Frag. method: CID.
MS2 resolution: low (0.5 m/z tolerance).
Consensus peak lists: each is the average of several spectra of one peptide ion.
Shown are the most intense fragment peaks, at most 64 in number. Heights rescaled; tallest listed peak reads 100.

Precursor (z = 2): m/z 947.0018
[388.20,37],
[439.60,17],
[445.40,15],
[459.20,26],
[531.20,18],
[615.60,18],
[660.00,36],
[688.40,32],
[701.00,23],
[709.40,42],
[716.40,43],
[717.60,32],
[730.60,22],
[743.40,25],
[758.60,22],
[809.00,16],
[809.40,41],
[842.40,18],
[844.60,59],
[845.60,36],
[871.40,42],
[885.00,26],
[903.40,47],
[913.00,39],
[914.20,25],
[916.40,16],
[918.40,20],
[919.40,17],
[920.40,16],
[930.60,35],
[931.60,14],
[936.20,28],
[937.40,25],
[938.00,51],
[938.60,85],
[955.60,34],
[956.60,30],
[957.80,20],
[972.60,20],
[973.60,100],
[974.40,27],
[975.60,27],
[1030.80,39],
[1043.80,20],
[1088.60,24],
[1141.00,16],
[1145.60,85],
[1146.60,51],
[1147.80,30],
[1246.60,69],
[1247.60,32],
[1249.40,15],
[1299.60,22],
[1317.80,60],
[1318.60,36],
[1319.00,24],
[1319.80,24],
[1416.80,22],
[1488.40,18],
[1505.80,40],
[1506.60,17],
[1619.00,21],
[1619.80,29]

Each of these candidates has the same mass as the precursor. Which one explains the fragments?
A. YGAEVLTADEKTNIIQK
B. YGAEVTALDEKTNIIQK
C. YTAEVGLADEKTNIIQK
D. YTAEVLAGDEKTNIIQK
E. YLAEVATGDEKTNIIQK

E

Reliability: 99%
Assigned peaks:
m/z 388.20: y(3)
m/z 459.20: b(4)-H2O
m/z 716.40: y(6)
m/z 809.40: y(15) 2+
m/z 844.60: y(7)
m/z 845.60: y(7) M+1
m/z 938.00: precursor-H2O 2+
m/z 973.60: y(8)
m/z 974.40: y(8) M+1
m/z 1088.60: y(9)
m/z 1145.60: y(10)
m/z 1146.60: y(10) M+1
m/z 1246.60: y(11)
m/z 1247.60: y(11) M+1
m/z 1299.60: y(12)-H2O
m/z 1317.80: y(12)
m/z 1416.80: y(13)
m/z 1505.80: b(14)
m/z 1619.00: b(15)